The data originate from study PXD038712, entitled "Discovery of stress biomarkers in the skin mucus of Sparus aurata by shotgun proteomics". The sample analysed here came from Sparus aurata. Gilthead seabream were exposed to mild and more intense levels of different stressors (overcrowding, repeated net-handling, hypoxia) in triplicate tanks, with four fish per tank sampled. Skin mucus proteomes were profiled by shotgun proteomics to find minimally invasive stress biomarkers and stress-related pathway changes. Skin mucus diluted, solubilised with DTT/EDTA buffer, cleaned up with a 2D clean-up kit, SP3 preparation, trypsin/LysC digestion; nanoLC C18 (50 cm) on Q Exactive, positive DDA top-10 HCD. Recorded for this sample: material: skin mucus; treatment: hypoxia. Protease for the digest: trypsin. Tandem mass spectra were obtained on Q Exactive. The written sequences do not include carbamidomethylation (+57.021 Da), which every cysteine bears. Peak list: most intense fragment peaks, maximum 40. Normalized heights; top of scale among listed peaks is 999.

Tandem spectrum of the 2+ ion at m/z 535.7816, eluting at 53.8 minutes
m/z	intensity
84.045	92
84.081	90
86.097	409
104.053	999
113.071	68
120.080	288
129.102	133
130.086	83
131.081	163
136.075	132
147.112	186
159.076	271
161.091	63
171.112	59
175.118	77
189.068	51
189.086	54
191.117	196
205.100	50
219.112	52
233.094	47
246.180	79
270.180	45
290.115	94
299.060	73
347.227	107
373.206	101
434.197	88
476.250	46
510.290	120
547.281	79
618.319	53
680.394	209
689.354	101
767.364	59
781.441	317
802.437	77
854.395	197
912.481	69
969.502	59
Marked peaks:
84.081,immonium K-NH3
86.097,immonium L/I
104.053,immonium M
129.102,y1-H2O
130.086,y1-NH3
131.081,a2
136.075,immonium Y
147.112,y1
159.076,b2
171.112,GI internal
189.068,GM internal
205.100,MT-CO internal
233.094,MT internal
246.180,y2
290.115,b3
347.227,y3
476.250,y9-H2O²⁺
510.290,y4
680.394,y6
781.441,y7
912.481,y8
969.502,y9
Possible identities: {"TGMTGIYTVK": "high"}
Mods: none
Chemical formula: C47H79N11O15S
Precursor error: +0.8 ppm
Cleavages seen: 8 of 9
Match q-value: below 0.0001
Protein: Uncharacterized protein (LOC115573999, A0A671WVG5)
Organism: Sparus aurata
Observed mass: 1069.549 Da